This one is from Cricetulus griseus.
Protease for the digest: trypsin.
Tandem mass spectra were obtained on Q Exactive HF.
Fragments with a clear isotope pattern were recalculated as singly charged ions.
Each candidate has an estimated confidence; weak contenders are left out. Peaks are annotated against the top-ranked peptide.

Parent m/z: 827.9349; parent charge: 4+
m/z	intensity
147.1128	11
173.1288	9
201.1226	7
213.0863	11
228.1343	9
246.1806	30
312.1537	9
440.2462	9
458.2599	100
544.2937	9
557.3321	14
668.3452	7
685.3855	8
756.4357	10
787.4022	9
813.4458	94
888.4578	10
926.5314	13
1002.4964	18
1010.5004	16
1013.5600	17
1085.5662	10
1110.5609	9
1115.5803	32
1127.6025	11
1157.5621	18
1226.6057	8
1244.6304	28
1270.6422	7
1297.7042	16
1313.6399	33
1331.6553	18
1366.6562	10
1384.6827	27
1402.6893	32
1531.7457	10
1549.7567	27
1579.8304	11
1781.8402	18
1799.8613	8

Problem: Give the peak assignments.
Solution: [(458.2599, "y4"), (813.4458, "y8"), (1313.6399, "b12-H2O"), (1115.5803, "b10"), (1402.6893, "b13"), (246.1806, "y2"), (1244.6304, "b11"), (1549.7567, "b14"), (1384.6827, "b13-H2O"), (1002.4964, "b9"), (1331.6553, "b12"), (1781.8402, "b16-H2O"), (1013.5600, "y10"), (1297.7042, "y13"), (557.3321, "y5"), (926.5314, "y9"), (1127.6025, "y11"), (147.1128, "y1"), (213.0863, "internal PD"), (888.4578, "b8"), (1531.7457, "b14-H2O"), (440.2462, "y4-H2O"), (228.1343, "internal NL"), (1110.5609, "y11-NH3"), (173.1288, "internal SL-CO"), (312.1537, "internal VPD"), (787.4022, "b7"), (1799.8613, "b16"), (685.3855, "y6"), (1226.6057, "b11-H2O"), (201.1226, "internal SL")]

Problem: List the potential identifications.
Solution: ASLDRPFTNLESAFYSIVGLNSLGAQVPDVK (confidence 99%)

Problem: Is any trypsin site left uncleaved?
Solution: No, none.

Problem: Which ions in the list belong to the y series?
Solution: y1, y2, y4, y5, y6, y8, y9, y10, y11 and y13.